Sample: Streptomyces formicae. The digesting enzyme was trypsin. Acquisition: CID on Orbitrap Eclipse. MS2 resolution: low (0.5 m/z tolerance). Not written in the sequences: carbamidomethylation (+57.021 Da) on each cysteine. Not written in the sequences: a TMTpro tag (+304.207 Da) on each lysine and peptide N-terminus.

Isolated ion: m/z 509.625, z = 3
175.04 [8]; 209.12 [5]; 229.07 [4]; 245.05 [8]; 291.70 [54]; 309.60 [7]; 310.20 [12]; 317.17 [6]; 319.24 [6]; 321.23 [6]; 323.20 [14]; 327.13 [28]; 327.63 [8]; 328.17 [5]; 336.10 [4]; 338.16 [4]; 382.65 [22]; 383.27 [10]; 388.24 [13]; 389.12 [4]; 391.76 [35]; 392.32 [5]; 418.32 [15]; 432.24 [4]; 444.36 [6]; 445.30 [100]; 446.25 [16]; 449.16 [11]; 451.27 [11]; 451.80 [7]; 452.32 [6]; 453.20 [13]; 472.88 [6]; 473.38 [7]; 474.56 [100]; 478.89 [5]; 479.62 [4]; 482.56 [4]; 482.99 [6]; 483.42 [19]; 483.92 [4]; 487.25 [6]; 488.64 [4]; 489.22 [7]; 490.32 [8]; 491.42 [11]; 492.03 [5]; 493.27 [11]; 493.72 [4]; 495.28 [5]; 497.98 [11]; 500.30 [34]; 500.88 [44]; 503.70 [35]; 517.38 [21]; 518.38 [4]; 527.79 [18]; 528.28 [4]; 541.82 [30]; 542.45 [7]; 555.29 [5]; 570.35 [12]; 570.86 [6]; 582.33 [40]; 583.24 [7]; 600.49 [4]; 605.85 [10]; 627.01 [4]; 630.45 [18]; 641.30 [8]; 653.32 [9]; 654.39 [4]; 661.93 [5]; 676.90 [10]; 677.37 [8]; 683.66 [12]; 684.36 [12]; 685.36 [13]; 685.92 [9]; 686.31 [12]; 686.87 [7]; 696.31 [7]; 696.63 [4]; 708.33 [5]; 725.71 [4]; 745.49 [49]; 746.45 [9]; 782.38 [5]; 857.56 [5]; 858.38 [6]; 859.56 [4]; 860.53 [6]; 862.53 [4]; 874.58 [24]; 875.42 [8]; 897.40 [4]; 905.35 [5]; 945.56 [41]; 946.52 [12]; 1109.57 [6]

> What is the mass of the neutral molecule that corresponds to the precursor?
Multiplying (m/z − 1.00728) by 3 gives a neutral mass of 1525.853 Da.

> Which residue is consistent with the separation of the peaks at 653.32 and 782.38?
That is a gap of 129.06, so it matches glutamate (E) (residue mass 129.04).

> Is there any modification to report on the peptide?
No, nothing to report.

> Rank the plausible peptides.
#1 IVLDEAHGAAAR	99%

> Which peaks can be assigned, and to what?
- 175.04: y1
- 291.70: y6++
- 317.17: y3
- 327.13: y7++
- 388.24: y4
- 389.12: y4 isotope
- 391.76: y8++
- 418.32: b1
- 445.30: y5
- 446.25: y5 isotope
- 449.16: y9++
- 503.70: precursor-H2O+++
- 517.38: b2
- 518.38: b2 isotope
- 541.82: b7++
- 555.29: y11++
- 570.35: b8++
- 582.33: y6
- 583.24: y6 isotope
- 605.85: b9++
- 630.45: b3
- 641.30: b10++
- 653.32: y7
- 654.39: y7 isotope
- 676.90: b11++
- 745.49: b4
- 746.45: b4 isotope
- 782.38: y8
- 874.58: b5
- 875.42: b5 isotope
- 897.40: y9
- 945.56: b6
- 946.52: b6 isotope
- 1109.57: y11

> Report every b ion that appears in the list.
b1, b2, b3, b4, b5, b6, b7, b8, b9, b10 and b11.

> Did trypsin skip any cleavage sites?
Zero missed sites.